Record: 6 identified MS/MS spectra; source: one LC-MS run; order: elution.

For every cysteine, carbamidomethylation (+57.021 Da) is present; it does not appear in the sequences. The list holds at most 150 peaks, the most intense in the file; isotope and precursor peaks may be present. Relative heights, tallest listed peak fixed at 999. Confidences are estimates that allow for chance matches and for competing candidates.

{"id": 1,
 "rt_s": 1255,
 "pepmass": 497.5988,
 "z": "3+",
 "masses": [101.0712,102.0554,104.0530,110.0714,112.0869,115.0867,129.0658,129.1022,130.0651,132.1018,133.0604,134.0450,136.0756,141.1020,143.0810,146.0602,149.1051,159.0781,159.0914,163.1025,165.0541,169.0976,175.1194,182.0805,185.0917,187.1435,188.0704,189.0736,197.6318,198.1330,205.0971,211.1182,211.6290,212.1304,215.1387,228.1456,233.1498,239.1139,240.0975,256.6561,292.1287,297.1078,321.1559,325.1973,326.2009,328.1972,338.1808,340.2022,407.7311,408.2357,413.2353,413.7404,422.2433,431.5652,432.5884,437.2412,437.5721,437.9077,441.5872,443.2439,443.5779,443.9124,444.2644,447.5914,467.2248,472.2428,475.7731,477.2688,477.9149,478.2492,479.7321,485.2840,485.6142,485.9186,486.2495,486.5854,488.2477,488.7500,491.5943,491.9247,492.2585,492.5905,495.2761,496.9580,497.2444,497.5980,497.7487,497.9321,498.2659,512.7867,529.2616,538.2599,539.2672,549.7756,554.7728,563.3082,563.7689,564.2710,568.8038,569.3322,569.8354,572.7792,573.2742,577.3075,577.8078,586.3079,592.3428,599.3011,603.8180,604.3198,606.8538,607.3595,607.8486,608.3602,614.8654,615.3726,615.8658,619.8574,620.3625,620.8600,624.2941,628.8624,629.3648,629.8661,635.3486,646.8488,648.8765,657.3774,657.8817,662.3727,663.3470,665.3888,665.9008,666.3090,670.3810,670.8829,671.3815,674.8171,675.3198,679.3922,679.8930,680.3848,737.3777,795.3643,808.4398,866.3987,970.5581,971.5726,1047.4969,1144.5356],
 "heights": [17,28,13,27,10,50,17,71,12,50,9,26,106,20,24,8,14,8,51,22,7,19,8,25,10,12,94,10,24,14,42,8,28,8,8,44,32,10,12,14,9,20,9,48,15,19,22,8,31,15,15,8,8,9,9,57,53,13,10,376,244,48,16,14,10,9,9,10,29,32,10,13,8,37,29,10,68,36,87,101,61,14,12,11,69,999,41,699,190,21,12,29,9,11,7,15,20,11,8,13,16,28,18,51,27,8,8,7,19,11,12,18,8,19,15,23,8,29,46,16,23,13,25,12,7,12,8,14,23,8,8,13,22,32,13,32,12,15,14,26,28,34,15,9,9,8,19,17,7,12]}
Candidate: QRARLAEQAERY
Est. probability: 99%
Could also be: none
Assignments:
- p+++, 497.5980
- p+++ isotope, 497.9321
- p+++ 2nd isotope, 498.2659
- Imm-Y, 136.0756
- p-NH3+++, 491.9247
- p-H2O+++, 491.5943
- p-NH3+++ isotope, 492.2585
- b10++, 577.3075
- y5, 666.3090
- y4, 538.2599
- Imm-E, 102.0554
- b10++ isotope, 577.8078
- b6-NH3, 679.3922
- y1, 182.0805
- y2, 338.1808
- b9++, 512.7867
- b5-NH3, 608.3602
- y10++, 603.8180
- a1, 101.0712
- b7++, 413.2353
- p-NH3+++ 2nd isotope, 492.5905
- b4++, 256.6561
- b11-NH3++, 646.8488
- b4-NH3, 495.2761
- y10++ isotope, 604.3198
- b8++, 477.2688
- y3, 467.2248
- Imm-R-NH3, 112.0869
- y6, 795.3643
- y4 isotope, 539.2672
- b7-NH3, 808.4398
- y2-NH3, 321.1559
- b6-NH3++, 340.2022
- b7++ isotope, 413.7404
- b10-NH3++, 568.8038
- y7, 866.3987

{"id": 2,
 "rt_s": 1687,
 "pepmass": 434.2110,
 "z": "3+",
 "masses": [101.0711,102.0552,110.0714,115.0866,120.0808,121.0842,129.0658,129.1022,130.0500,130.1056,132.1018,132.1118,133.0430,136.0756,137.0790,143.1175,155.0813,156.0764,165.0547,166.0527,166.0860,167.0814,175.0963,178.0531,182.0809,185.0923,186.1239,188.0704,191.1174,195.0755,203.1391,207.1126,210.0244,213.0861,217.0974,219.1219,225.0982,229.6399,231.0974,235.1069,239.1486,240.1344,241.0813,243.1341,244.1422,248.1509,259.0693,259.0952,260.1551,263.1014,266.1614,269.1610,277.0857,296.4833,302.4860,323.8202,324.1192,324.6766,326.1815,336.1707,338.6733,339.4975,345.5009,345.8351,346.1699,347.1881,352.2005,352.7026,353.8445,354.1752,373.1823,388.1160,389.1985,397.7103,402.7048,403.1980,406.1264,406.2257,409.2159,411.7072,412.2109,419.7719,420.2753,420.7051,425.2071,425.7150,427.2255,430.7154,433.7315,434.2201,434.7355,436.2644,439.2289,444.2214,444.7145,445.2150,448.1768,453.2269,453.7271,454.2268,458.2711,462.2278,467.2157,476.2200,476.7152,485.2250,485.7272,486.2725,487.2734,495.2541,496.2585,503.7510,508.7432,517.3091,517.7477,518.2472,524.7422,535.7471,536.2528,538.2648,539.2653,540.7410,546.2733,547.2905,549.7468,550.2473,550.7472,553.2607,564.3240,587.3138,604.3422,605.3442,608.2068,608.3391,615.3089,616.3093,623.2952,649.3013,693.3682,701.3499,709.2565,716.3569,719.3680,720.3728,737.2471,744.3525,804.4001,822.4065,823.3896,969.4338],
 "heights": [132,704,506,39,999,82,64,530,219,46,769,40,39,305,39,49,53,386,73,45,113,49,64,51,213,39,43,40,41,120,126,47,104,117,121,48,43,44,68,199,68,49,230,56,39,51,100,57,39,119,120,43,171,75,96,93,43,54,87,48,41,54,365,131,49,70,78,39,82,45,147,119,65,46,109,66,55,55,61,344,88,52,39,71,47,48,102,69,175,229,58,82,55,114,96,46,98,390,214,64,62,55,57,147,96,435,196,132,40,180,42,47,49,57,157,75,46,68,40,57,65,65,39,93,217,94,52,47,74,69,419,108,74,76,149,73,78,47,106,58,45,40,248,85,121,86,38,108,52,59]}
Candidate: HKGIQEEM[Oxidation]EAL
Est. probability: 98%
Could also be: none
Assignments:
- y1, 132.1018
- Imm-E, 102.0552
- Imm-H, 110.0714
- b8++, 485.2250
- b7++, 411.7072
- b9++, 549.7468
- b8++ isotope, 485.7272
- b8-H2O++, 476.2200
- Imm-Q, 101.0711
- y2, 203.1391
- b2, 266.1614
- internal EEM[Oxidation]-H2O, 388.1160
- b7-H2O++, 402.7048
- b7, 822.4065
- b6, 693.3682
- b8-NH3++, 476.7152
- b9++ isotope, 550.2473
- b5-NH3, 547.2905
- b7++ isotope, 412.2109
- b4, 436.2644
- b5, 564.3240
- b6++, 347.1881
- b7-NH3++, 403.1980
- b9-H2O++, 540.7410
- b8, 969.4338
- internal EEM[Oxidation], 406.1264
- b9++ 2nd isotope, 550.7472
- b2-H2O, 248.1509
- b6-NH3++, 338.6733
- b7-H2O, 804.4001

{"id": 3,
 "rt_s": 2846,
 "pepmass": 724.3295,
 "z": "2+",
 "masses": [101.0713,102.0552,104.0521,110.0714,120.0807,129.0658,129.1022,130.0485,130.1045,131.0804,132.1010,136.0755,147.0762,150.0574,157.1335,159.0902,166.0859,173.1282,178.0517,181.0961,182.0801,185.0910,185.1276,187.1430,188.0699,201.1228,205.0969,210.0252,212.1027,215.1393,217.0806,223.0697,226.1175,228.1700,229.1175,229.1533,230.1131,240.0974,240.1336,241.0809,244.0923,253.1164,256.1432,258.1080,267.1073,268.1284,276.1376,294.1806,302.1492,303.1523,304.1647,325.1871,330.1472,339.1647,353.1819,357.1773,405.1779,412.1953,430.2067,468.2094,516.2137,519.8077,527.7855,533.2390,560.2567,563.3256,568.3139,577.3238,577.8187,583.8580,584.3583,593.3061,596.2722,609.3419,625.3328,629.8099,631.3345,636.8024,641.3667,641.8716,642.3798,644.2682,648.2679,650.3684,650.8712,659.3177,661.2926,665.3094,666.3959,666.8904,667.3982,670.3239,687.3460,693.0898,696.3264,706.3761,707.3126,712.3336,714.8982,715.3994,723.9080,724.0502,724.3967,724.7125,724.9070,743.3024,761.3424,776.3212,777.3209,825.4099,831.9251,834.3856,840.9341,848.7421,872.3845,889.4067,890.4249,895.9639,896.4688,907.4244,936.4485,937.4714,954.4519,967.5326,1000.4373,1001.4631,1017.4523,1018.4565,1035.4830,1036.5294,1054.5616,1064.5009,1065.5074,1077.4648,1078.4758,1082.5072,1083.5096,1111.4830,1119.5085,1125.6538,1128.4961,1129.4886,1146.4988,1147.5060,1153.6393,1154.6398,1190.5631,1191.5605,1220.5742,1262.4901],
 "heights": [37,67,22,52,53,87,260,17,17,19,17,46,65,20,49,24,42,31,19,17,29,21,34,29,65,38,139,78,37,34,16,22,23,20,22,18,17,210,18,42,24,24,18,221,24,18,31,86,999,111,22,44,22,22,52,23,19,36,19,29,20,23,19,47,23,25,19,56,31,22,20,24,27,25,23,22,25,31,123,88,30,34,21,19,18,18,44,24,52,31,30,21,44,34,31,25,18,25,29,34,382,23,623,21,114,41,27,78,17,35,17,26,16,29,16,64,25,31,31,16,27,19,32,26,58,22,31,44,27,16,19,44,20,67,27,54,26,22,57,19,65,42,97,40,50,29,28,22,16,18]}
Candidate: EQIDQM[Oxidation]KEQPW
Est. probability: 99%
Could also be: none
Assignments:
- y2, 302.1492
- b2, 258.1080
- b2-H2O, 240.0974
- y1, 205.0969
- y2 isotope, 303.1523
- b9, 1146.4988
- a1, 102.0552
- y8, 1077.4648
- b9-H2O, 1128.4961
- b7, 889.4067
- b8-H2O, 1000.4373
- b9-CH4SO, 1082.5072
- b3-H2O, 353.1819
- internal QM[Oxidation]KE, 533.2390
- y5, 687.3460
- b8, 1018.4565
- b2-NH3, 241.0809
- b6-H2O, 743.3024
- b9 isotope, 1147.5060
- internal ID-CO, 201.1228
- Imm-Q, 101.0713
- y3-H2O, 412.1953
- b7-CH4SO, 825.4099
- b8-CH4SO, 954.4519
- internal M[Oxidation]K, 276.1376
- b4-H2O, 468.2094
- b5-H2O, 596.2722
- y8 isotope, 1078.4758
- b9-CH4SO isotope, 1083.5096
- y6, 834.3856
- internal DQ, 244.0923
- Imm-W, 159.0902
- internal QP, 226.1175
- internal QID, 357.1773
- internal ID, 229.1175
- Imm-M, 104.0521
- y5-NH3, 670.3239
- y3, 430.2067
- internal M[Oxidation]KE, 405.1779
- a2, 230.1131
- b7-NH3, 872.3845

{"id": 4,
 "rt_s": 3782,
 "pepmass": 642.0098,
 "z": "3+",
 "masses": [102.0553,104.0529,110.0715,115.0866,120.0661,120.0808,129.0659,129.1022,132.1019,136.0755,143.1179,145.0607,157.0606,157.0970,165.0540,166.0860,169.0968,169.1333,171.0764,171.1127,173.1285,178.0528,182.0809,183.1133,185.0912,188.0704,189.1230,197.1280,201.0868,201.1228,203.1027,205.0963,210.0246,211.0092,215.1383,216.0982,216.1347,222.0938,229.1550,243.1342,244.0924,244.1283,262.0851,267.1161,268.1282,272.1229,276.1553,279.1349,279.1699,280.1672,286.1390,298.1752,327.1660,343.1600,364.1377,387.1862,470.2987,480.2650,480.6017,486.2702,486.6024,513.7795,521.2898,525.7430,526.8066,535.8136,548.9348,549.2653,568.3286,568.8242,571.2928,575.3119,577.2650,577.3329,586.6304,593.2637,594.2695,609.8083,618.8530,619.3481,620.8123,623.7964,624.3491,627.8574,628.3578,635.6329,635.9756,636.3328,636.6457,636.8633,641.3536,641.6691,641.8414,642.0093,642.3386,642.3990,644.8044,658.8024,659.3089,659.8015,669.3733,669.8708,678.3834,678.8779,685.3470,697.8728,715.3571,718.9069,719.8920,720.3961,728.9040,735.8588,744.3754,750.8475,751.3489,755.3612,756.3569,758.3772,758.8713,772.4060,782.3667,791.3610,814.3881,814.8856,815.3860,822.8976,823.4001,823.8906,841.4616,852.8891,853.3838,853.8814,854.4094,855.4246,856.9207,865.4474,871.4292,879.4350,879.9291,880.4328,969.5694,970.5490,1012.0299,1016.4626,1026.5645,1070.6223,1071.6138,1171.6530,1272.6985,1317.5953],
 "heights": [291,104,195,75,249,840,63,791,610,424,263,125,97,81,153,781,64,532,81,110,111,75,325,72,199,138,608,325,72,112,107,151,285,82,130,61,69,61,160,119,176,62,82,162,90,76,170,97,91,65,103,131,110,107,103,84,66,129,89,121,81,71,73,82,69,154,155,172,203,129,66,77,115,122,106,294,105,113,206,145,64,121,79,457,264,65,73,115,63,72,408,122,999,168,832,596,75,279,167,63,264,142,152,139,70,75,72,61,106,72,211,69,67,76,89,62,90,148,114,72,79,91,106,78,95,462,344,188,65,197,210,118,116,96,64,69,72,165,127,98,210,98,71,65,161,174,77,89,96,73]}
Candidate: PVTVTRTTITTTTTSSSGL
Est. probability: 99%
Could also be: none
Assignments:
- y1, 132.1019
- y2, 189.1230
- a2, 169.1333
- b12-H2O++, 627.8574
- b2, 197.1280
- b12-H2O++ isotope, 628.3578
- b14-H2O++, 728.9040
- b9, 969.5694
- b10, 1070.6223
- y3, 276.1553
- p+++, 642.0093
- b10++, 535.8136
- b13-H2O++, 678.3834
- b3, 298.1752
- b11-H2O++, 577.3329
- y9, 854.4094
- p-NH3+++, 636.3328
- y2-H2O, 171.1127
- b12++, 636.8633
- b10-H2O++, 526.8066
- b3-H2O, 280.1672

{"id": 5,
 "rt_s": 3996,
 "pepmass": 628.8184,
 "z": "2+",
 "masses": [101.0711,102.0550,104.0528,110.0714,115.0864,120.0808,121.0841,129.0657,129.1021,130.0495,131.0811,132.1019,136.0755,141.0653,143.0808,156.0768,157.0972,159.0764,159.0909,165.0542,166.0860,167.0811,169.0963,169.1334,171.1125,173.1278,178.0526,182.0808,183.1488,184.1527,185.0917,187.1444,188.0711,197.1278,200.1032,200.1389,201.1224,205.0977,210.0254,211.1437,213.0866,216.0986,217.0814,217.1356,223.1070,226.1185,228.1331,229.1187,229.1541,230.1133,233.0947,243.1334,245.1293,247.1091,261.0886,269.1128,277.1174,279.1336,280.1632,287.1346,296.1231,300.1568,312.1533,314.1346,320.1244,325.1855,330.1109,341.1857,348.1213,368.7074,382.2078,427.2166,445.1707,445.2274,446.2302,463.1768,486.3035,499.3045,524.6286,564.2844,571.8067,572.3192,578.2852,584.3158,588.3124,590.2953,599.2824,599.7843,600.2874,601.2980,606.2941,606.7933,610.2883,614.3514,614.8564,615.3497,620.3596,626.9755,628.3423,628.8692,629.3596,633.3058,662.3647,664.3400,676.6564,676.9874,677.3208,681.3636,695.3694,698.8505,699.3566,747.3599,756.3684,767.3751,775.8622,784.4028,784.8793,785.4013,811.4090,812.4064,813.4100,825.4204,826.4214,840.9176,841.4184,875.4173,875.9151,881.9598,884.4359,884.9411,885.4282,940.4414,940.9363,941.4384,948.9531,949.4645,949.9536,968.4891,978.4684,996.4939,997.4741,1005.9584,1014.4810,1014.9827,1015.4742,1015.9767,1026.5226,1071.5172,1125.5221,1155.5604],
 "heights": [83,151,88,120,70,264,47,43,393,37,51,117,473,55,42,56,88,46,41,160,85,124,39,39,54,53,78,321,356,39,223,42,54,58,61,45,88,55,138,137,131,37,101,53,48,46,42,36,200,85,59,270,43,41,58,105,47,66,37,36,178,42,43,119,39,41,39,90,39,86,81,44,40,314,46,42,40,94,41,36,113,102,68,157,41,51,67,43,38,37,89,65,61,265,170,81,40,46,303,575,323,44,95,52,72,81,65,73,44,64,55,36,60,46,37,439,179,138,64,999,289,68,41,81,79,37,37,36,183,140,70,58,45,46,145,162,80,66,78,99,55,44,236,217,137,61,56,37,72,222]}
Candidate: AGLRGEPMPSEL
Est. probability: 99%
Could also be: none
Assignments:
- b8, 812.4064
- y4, 445.2274
- b8 isotope, 813.4100
- y2-H2O, 243.1334
- internal PSE-H2O, 296.1231
- b6, 584.3158
- Imm-E, 102.0550
- internal PSE, 314.1346
- y1, 132.1019
- b10, 996.4939
- b7++, 341.1857
- Imm-M, 104.0528
- a2, 101.0711
- b10-H2O, 978.4684
- b7, 681.3636
- b11, 1125.5221
- a10, 968.4891
- y9-H2O, 997.4741
- b7-NH3, 664.3400
- y4 isotope, 446.2302
- y4-H2O, 427.2166
- b2, 129.0657
- internal MPSE, 445.1707

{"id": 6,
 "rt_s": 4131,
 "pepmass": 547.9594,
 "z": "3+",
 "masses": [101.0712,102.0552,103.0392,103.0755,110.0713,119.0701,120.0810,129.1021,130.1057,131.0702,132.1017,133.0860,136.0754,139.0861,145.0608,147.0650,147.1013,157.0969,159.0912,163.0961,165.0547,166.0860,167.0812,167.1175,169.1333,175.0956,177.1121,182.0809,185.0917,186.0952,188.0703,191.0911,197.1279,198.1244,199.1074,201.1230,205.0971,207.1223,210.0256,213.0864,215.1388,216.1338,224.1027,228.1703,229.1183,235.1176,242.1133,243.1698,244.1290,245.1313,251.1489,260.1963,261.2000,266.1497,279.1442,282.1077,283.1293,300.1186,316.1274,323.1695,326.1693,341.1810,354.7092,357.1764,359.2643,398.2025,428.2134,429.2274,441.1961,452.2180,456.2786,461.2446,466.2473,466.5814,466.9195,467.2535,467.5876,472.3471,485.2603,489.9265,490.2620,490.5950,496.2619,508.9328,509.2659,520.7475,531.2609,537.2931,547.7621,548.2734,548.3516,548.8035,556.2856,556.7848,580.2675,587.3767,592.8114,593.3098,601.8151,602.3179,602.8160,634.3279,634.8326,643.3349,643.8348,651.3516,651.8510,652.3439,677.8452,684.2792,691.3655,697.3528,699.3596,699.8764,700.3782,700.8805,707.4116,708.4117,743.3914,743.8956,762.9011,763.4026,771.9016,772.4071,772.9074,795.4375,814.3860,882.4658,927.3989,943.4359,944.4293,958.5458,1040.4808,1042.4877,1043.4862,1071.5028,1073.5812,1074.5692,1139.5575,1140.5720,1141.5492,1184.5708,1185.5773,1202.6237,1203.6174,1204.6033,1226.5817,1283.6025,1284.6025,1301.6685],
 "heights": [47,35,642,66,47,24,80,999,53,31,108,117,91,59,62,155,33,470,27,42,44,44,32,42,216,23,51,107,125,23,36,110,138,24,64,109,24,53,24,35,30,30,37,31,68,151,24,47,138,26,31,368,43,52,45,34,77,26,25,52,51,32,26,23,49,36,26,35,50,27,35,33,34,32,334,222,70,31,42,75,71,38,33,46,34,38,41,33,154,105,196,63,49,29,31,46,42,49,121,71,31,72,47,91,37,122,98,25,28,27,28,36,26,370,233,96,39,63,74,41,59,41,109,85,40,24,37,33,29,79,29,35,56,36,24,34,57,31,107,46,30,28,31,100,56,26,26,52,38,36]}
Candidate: VGSPVEDNEKDLVKL
Est. probability: 99%
Could also be: none
Assignments:
- a2, 129.1021
- b2, 157.0969
- y12++, 699.8764
- y2, 260.1963
- y12+++, 466.9195
- y12++ isotope, 700.3782
- y12+++ isotope, 467.2535
- internal PV-CO, 169.1333
- b3, 244.1290
- internal PV, 197.1279
- internal SP, 185.0917
- y11++, 651.3516
- y10++, 601.8151
- internal VE-CO, 201.1230
- y14++, 771.9016
- y1, 132.1017
- y10, 1202.6237
- y11++ isotope, 651.8510
- y12++ 2nd isotope, 700.8805
- y14++ isotope, 772.4071
- y13++, 743.3914
- y10++ isotope, 602.3179
- y12+++ 2nd isotope, 467.5876
- internal VE, 229.1183
- internal GS, 145.0608
- b2-H2O, 139.0861
- y14-H2O++, 762.9011
- y9, 1073.5812
- y10 isotope, 1203.6174
- a2 isotope, 130.1057
- b4-H2O, 323.1695
- b12, 1283.6025
- internal PVE, 326.1693
- internal PVED, 441.1961
- y10-H2O++ isotope, 593.3098
- y3, 359.2643
- y2-NH3, 243.1698
- y5, 587.3767
- y2 isotope, 261.2000
- y10-H2O++, 592.8114
- y13++ isotope, 743.8956
- y14-H2O++ isotope, 763.4026
- y14++ 2nd isotope, 772.9074
- b12 isotope, 1284.6025
- internal GSP-H2O, 224.1027
- internal KDLV, 456.2786
- Imm-E, 102.0552
- y8, 958.5458
- y9++, 537.2931
- b4, 341.1810
- internal SP-H2O, 167.0812
- y10++ 2nd isotope, 602.8160
- y4, 472.3471
- internal VK, 228.1703
- a3, 216.1338
- b9, 927.3989
- y12-NH3++, 691.3655
- internal PVEDNE, 684.2792
- b3 isotope, 245.1313
- internal GSP, 242.1133
- internal SP isotope, 186.0952

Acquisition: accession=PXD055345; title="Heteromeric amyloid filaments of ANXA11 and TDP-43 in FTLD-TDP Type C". The sample analysed here came from Homo sapiens. Conditions of this sample: material: prefrontal cortex, sarkosyl-insoluble filament extract; clinical group: FTLD-TDP type C; extract: sarkosyl-insoluble, chymotrypsin digest; fraction: 1. The peptides come from proteins digested with chymotrypsin. Note that the data were acquired on Q Exactive Plus with HCD fragmentation.